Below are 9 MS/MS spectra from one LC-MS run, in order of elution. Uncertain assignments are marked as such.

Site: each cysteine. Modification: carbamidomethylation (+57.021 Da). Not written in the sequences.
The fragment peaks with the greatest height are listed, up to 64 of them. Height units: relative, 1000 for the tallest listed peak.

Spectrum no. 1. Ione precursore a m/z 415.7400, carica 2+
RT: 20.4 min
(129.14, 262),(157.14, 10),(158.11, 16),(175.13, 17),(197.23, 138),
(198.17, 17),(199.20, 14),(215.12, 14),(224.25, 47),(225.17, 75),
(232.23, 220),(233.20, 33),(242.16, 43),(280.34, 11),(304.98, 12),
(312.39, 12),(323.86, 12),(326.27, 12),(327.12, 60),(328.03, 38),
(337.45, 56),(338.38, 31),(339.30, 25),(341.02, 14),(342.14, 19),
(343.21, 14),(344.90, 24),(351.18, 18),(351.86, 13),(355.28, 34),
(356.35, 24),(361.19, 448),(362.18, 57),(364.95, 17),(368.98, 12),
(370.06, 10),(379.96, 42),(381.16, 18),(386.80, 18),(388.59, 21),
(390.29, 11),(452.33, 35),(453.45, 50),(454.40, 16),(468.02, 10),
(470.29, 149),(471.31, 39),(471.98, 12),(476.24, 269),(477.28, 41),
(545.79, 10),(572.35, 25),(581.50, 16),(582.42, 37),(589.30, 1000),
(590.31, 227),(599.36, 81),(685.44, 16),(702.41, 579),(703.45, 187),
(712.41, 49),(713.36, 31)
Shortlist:
* KLVEQ[Deamidated]GR (0.99)
Modifications: deamidation on Q5
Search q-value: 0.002
Source protein: DUF4209 domain-containing protein (HNV28_16025, A0A7Y4IID4)
Observed mass: 829.465 Da
Residues the ladder does not order: V3-E4, G6-R7
Fragment ions:
- 232.23: y2 +GR
- 361.19: y3 +Q[Deamidated]
- 589.30: y5 +VE
- 702.41: y6 +L
- 242.16: b2 +KL
- 470.29: b4 +VE
- 599.36: b5 +Q[Deamidated]
- 572.35: y5-17
- 224.25: b2-18
- 225.17: b2-17
- 452.33: b4-18
- 582.42: b5-17
- 362.18: y3 iso1
- 471.31: b4 iso1
- 590.31: y5 iso1
- 703.45: y6 iso1

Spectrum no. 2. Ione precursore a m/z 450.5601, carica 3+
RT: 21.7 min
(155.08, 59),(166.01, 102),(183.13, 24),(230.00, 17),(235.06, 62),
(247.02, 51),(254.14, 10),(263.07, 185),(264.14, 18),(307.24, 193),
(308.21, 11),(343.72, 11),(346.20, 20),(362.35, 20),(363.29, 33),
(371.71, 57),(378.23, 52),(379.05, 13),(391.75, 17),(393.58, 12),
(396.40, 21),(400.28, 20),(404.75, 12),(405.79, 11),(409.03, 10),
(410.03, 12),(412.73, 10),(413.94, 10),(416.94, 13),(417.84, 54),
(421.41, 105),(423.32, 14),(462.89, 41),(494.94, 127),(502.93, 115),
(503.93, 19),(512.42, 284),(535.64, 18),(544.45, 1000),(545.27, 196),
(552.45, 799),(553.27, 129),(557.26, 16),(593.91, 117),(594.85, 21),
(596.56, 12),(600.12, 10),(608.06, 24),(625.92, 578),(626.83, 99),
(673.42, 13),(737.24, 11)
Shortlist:
* VM[Dioxidation]VM[Oxidation]VEGRPQR (0.90)
Modifications: dioxidation on M2 and oxidation on M4
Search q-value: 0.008
Source protein: M18 family aminopeptidase (MXAN_2382, Q1D9S1)
Observed mass: 1348.658 Da
Residues the ladder does not order: G7-R8, P9-R11
Fragment ions:
- 400.28: y3 +PQR
- 307.24: y5^2 +GR
- 371.71: y6^2 +E
- 421.41: y7^2 +V
- 494.94: y8^2 +M[Oxidation]
- 544.45: y9^2 +V
- 625.92: y10^2 +M[Dioxidation]
- 417.84: y10^3
- 263.07: b2 +VM[Dioxidation]
- 362.35: b3 +V
- 235.06: a2

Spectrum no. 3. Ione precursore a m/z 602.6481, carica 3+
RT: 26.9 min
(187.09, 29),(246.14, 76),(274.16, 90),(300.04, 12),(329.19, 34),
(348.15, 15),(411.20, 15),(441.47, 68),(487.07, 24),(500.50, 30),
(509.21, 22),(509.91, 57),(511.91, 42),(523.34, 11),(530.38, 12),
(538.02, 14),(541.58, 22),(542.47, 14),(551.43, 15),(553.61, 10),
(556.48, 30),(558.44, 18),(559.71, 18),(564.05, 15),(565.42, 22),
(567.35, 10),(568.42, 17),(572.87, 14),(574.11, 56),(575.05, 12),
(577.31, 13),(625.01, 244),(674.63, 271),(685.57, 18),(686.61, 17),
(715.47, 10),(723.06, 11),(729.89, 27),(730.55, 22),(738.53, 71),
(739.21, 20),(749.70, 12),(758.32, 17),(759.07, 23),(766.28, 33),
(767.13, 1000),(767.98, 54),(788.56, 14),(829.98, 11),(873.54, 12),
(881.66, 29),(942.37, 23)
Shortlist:
* SWGQVTEHPVEVKPGR (0.99)
Modifications: none
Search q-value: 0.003
Source protein: Lipoprotein (MXAN_5683, Q1D0K2)
Observed mass: 1804.922 Da
Residues the ladder does not order: S1-W2, T6-E7, P9-E11, V12-K13, P14-R16
Fragment ions:
- 329.19: y3 +PGR
- 556.48: y5 +VK
- 881.66: y8 +PVE
- 441.47: y8^2
- 509.91: y9^2 +H
- 625.01: y11^2 +TE
- 674.63: y12^2 +V
- 738.53: y13^2 +Q
- 767.13: y14^2 +G
- 274.16: b2 +SW
- 565.42: y10-18^2
- 246.14: a2

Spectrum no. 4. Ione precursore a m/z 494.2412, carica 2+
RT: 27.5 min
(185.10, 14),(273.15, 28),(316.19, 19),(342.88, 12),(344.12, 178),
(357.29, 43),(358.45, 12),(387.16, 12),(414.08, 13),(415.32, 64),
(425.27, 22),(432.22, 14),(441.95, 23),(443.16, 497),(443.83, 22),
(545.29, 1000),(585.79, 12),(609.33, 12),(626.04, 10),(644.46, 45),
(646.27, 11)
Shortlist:
* DDLVPTN[Deamidated]GR (0.65)
Observed mass: 986.468 Da
Fragment ions:
- 545.29: y5
- 273.15: y5^2
- 644.46: y6 +V
- 344.12: b3 +DDL
- 443.16: b4 +V
- 425.27: b4-18
- 415.32: a4

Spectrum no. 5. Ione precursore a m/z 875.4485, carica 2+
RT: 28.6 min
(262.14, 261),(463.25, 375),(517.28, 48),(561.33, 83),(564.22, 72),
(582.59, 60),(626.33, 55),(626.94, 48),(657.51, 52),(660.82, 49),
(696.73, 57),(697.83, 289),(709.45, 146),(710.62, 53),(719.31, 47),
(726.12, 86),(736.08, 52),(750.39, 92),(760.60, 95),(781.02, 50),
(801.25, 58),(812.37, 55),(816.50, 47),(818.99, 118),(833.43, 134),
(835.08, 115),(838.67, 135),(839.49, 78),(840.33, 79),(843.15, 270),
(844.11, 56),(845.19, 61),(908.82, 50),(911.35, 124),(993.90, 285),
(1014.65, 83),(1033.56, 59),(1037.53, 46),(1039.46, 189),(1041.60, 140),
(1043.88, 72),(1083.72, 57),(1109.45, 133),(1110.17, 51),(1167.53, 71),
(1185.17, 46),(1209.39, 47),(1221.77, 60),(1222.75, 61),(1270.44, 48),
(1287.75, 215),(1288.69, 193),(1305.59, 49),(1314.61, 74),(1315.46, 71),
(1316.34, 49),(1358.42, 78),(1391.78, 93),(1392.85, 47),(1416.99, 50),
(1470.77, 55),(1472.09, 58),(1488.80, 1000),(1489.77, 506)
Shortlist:
* RAVSPVVSFAGTN[Deamidated]SNSR (0.25)
* RAVSPVVSFAGTNSN[Deamidated]SR (0.15)
Observed mass: 1748.882 Da
Fragment ions (top candidate):
- 262.14: y2 +SR
- 463.25: y4 +SN
- 1041.60: y10
- 709.45: b7
- 1014.65: b10 +SFA
- 1287.75: b13 +GTN[Deamidated]
- 1488.80: b15 +SN
- 561.33: y5-17
- 719.31: y7-17
- 1221.77: y12-18
- 1470.77: b15-18
- 710.62: b7 iso1
- 1288.69: b13 iso1
- 1489.77: b15 iso1

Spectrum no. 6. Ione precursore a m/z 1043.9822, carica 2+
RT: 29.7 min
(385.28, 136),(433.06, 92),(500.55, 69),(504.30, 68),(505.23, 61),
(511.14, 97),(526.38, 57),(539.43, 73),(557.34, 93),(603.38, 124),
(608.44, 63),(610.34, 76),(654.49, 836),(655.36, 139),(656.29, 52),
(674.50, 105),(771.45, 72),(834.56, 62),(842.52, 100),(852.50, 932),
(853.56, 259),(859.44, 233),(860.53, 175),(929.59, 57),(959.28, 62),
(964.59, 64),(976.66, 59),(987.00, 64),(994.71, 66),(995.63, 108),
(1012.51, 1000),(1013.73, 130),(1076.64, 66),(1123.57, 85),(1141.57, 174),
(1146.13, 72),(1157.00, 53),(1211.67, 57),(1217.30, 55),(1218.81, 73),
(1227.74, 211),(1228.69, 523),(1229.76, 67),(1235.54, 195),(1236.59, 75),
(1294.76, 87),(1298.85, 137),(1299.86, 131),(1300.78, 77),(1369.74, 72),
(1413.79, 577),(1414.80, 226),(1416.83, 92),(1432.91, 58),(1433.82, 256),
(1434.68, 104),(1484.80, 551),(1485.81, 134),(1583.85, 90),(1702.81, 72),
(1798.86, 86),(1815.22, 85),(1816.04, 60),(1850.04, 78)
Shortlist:
* VAM[Oxidation]DAVANASQ[Deamidated]CPTPGDLPR (0.98)
Modifications: oxidation on M3 and deamidation on Q11
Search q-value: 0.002
Source protein: Lipoprotein (MXAN_0962, Q1DDQ0)
Observed mass: 2085.950 Da
Residues the ladder does not order: V1-A2, M3-D4, N8-A9, P13-T14, L18-R20
Fragment ions:
- 385.28: y3 +LPR
- 500.55: y4 +D
- 557.34: y5 +G
- 654.49: y6 +P
- 852.50: y8 +PT
- 1012.51: y9 +C
- 1141.57: y10 +Q[Deamidated]
- 1228.69: y11 +S
- 1413.79: y13 +NA
- 1484.80: y14 +A
- 1583.85: y15 +V
- 959.28: y18^2 +M[Oxidation]DA
- 433.06: b4
- 504.30: b5 +A
- 603.38: b6 +V
- 674.50: b7 +A
- 859.44: b9 +NA
- 1235.54: b12 +SQ[Deamidated]C
- 1433.82: b14 +PT
- 1702.81: b17 +PGD
- 539.43: y5-18
- 834.56: y8-18
- 995.63: y9-17
- 1123.57: y10-18
- 1211.67: y11-17
- 771.45: b8-17
- 842.52: b9-17
- 929.59: b10-17
- 1416.83: b14-17
- 1798.86: b18-17
- 655.36: y6 iso1
- 853.56: y8 iso1
- 1229.76: y11 iso1
- 1236.59: b12 iso1
- 1414.80: y13 iso1
- 1434.68: b14 iso1
- 1485.81: y14 iso1

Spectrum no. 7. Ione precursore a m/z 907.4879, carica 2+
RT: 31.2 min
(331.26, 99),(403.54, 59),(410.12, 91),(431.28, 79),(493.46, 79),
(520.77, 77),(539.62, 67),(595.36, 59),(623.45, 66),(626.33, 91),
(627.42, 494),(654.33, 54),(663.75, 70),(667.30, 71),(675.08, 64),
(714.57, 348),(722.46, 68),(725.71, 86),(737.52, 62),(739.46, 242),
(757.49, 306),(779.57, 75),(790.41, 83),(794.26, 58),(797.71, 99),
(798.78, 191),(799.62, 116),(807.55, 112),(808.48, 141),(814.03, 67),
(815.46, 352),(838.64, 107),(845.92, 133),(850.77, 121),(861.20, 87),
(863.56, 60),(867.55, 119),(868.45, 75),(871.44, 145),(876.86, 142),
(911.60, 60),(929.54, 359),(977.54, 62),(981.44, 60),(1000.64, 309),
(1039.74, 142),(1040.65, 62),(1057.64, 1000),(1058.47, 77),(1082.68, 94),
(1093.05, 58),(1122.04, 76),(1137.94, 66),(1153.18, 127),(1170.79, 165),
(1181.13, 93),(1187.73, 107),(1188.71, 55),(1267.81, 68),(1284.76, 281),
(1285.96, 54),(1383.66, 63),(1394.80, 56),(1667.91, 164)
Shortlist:
* TVTQ[Deamidated]VNLGANTSPQALAK (0.95)
Modifications: deamidation on Q4
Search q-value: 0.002
Source protein: Lipoprotein (MXAN_6577, Q1CY24)
Observed mass: 1812.961 Da
Residues the ladder does not order: T1-V2, T3-Q4, P13-A15, L16-A17
Fragment ions:
- 331.26: y3 +LAK
- 627.42: y6 +PQA
- 714.57: y7 +S
- 815.46: y8 +T
- 929.54: y9 +N
- 1000.64: y10 +A
- 1057.64: y11 +G
- 1170.79: y12 +L
- 1284.76: y13 +N
- 807.55: y16^2 +TQ[Deamidated]V
- 431.28: b4
- 757.49: b7 +VNL
- 1187.73: b12
- 1667.91: b17
- 911.60: y9-18
- 626.33: b6-18
- 739.46: b7-18
- 867.55: b9-18
- 981.44: b10-18
- 1082.68: b11-18
- 1394.80: b14-18
- 1058.47: y11 iso1
- 1188.71: b12 iso1

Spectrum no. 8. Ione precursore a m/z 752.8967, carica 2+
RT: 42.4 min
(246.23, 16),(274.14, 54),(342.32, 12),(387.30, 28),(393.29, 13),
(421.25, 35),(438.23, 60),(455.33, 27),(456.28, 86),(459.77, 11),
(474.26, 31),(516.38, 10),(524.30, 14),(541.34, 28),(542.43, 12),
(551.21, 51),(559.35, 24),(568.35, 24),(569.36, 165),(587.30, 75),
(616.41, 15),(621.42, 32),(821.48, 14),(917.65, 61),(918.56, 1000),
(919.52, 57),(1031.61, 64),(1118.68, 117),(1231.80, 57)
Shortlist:
* SWLSLPAEFQ[Deamidated]VAR (0.80)
Observed mass: 1503.779 Da
Fragment ions:
- 621.42: y5
- 821.48: y7 +AE
- 918.56: y8 +P
- 1118.68: y10 +SL
- 274.14: b2 +SW
- 387.30: b3 +L
- 587.30: b5 +SL
- 569.36: b5-18
- 559.35: a5
- 456.28: b4-18 or y4-18
- 919.52: y8 iso1

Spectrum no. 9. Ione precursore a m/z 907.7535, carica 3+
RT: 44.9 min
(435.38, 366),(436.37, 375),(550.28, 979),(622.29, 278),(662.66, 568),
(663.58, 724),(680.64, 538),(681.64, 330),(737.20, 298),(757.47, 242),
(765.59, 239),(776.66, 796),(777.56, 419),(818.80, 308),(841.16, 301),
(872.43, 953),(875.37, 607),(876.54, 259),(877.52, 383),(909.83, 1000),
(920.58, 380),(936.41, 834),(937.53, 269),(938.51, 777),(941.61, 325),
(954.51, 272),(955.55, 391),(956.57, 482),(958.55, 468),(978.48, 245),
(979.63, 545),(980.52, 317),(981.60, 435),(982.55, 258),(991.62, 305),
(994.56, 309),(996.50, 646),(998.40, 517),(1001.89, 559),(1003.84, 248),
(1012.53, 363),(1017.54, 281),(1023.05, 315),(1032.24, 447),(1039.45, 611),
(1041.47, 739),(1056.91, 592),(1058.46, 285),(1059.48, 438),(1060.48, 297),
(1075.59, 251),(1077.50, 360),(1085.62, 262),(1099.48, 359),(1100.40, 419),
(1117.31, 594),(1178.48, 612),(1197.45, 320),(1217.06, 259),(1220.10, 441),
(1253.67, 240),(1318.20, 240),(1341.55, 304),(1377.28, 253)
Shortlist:
* SFFDEHSLYYVDVDDLETIQER picked at isotope +1 (0.50)
Observed mass: 2720.239 Da (M+1 peak)
Fragment ions:
- 936.41: y15^2
- 979.63: y16^2 +S
- 757.47: y6-18

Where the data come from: Sample conditions: organism: Microcoleus autumnalis (Phormidium autumnale); material: cell envelope. The proteins were cleaved with trypsin. Tandem mass spectra were obtained on LTQ Orbitrap Elite by means of CID fragmentation. Low-resolution MS/MS; allow 0.5 m/z on fragment masses.